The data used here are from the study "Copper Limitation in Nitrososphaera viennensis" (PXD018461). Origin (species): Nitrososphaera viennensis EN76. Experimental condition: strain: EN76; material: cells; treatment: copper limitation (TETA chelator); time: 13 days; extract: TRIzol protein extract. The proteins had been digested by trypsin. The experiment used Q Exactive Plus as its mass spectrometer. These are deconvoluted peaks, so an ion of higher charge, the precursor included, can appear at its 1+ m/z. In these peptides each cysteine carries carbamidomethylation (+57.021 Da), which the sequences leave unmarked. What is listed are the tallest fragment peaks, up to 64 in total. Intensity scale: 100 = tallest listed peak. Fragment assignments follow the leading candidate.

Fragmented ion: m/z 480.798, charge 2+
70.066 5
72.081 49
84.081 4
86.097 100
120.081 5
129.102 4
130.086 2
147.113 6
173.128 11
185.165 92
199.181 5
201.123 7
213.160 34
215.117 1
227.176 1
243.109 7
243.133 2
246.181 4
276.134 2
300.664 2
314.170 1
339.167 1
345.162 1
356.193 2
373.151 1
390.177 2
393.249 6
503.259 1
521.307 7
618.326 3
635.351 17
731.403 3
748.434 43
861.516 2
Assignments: 147.113: y1, 246.181: y2, 393.249: y3, 521.307: y5, 635.351: y6, 748.434: y7, 861.516: y8, 213.160: b2, 129.102: y1-H2O, 130.086: y1-NH3, 618.326: y6-NH3, 731.403: y7-NH3, 185.165: a2, 199.181: IL-CO internal, 227.176: IL internal, 243.109: NGA internal, 276.134: GAF internal, 356.193: LNGA internal, 390.177: NGAF internal, 72.081: imm. V, 84.081: imm. K-NH3, 86.097: imm. L/I, 120.081: imm. F
Best candidate: VILNGAFVK (high)
Monoisotopic mass: 959.5804 Da; Explained intensity: 92%; Cleavages seen: 7 of 8